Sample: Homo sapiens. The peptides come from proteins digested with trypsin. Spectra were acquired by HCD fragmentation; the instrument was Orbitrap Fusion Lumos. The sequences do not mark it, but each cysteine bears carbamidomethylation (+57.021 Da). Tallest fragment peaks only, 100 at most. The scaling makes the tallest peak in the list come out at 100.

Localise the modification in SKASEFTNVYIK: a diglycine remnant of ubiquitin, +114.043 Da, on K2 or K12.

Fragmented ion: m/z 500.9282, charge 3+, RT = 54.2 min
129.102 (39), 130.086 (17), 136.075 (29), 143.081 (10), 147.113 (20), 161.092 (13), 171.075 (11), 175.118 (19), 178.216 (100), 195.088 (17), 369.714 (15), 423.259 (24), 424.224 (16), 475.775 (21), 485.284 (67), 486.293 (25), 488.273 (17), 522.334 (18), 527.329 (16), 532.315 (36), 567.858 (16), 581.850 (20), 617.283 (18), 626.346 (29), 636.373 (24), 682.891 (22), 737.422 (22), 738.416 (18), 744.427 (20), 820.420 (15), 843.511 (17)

K2 bears the modification, and the peptide is SK[+114.0429]ASEFTNVYIK. The signal assigned to y1 at 147.113, y3 at 423.259 and y6 at 737.422 is compatible with K2 and not with K12.

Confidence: near certain, 99%
Peak labels:
129.102 → y1-H2O
136.075 → Y immonium
636.373 → y5
423.259 → y3
737.422 → y6
147.113 → y1
522.334 → y4
617.283 → b5
130.086 → y1-NH3